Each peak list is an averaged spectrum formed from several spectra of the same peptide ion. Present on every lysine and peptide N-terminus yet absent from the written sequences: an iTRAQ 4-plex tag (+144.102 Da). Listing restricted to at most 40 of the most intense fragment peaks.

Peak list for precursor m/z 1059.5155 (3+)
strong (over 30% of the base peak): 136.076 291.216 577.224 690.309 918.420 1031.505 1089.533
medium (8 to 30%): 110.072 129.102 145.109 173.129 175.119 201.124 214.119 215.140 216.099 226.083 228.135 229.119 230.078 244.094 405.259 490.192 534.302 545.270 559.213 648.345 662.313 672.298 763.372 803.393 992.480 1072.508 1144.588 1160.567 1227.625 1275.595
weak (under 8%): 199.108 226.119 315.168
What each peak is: y1 291.216, y2 405.259, y3 534.302, y4 648.345, y5 763.372, y7 992.480, y8 1089.533, y8(2+) 545.270, y9 1160.567, y10 1275.595, b3 490.192, b4 577.224, b5 690.309, b6 803.393, b7 918.420, b8 1031.505, b9 1144.588, y8-NH3 1072.508, b4-H2O 559.213, b5-H2O 672.298, b10-H2O 1227.625, a5 662.313, internal-SI-CO 173.129, internal-PT 199.108, internal-SI 201.124, internal-VN 214.119, internal-LT 215.140, internal-NE-CO 216.099, internal-NE-H2O 226.083, internal-ID 229.119, internal-DN 230.078, internal-NE 244.094, internal-TVN 315.168, whole tag 145.109
Sequence: DDDSIIDLLTVNENSIDAPTQDNENK
ID confidence: very high
Calculated monoisotopic mass: 3175.5248 Da
Explained intensity: 91%
Order taken from the database: D1-D3, T10-I16, T20-Q21

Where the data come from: Sample species: Plasmodium falciparum. MS/MS fragmentation: HCD.